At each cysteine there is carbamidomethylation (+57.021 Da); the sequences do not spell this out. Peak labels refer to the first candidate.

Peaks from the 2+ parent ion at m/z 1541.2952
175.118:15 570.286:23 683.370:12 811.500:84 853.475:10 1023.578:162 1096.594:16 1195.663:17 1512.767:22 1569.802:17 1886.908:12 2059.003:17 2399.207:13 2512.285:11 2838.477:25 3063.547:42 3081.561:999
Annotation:
* 175.118 = y1 +R
* 811.500 = y7
* 1023.578 = y9 +PD
* 1512.767 = y13
* 1886.908 = y17
* 2399.207 = y22
* 2512.285 = y23 +I
* 2838.477 = y27
* 570.286 = b7
* 683.370 = b8 +I
* 853.475 = b10 +GL
* 1096.594 = b12 +KD
* 1195.663 = b13 +V
* 1569.802 = b17
* 2059.003 = b21
* 3081.561 = parent
Sequences that fit:
  AGDIAAAIGLKDVTTGDTLCDPDAPIILER	90%
PTMs: only the fixed ones; Elemental formula: C132H221N35O47S; Calculated monoisotopic mass: 3080.5700 Da; Mass error: +1.9 ppm; Matched intensity: 97%; Backbone bonds with an ion: 10 of 29; Source protein: Elongation factor G (fusA, P0A6N0); Location: 379-408; Taxon: Escherichia coli

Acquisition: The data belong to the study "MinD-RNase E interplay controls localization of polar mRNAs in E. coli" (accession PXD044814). The sample was prepared from Escherichia coli. Sample details: strain: chi1488 (minicell-producing); material: minicells (cell poles); extract: anti-GFP pull-down of MS2-GFP-bound RNA, on-bead tryptic digest. Peptides were produced with trypsin as the protease. Instrument for these spectra: Q Exactive Plus. Fragments with a clear isotope pattern were recalculated as singly charged ions.